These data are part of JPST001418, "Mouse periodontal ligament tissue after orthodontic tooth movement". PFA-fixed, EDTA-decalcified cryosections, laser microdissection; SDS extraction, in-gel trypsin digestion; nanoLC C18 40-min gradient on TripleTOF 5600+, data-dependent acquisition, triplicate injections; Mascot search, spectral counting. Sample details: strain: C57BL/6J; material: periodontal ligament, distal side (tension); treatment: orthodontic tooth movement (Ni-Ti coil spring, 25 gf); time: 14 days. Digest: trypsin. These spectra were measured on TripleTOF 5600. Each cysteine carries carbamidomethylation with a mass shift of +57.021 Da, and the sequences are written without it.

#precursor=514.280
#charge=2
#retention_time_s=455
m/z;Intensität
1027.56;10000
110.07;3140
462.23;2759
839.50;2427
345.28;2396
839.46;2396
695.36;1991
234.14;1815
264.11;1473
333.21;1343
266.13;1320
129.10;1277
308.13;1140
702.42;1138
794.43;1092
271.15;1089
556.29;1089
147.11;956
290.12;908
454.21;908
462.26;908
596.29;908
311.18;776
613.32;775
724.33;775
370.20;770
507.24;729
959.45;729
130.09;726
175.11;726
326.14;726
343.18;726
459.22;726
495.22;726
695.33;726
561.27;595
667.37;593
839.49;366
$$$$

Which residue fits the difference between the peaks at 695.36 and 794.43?
The distance between the peaks is 99.07, which fits the residue mass of valine (V), 99.07.

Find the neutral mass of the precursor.
1026.545 Da. Working: subtract the proton mass 1.00728 from the m/z, then multiply by 2.

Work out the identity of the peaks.
110.07  Imm-H
129.10  y1-H2O
130.09  y1-NH3
147.11  y1
234.14  y2
326.14  b3
333.21  y3
454.21  b4
462.26  y9-NH3 2+
596.29  b6
695.36  b7
702.42  y7
794.43  b8
839.46  y8
1027.56  p

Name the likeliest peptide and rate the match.
STHQAAVVSK - 0.99

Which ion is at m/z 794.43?
That's b8 at m/z 794.43, in other words the first 8 residues (STHQAAVV), charge 1+.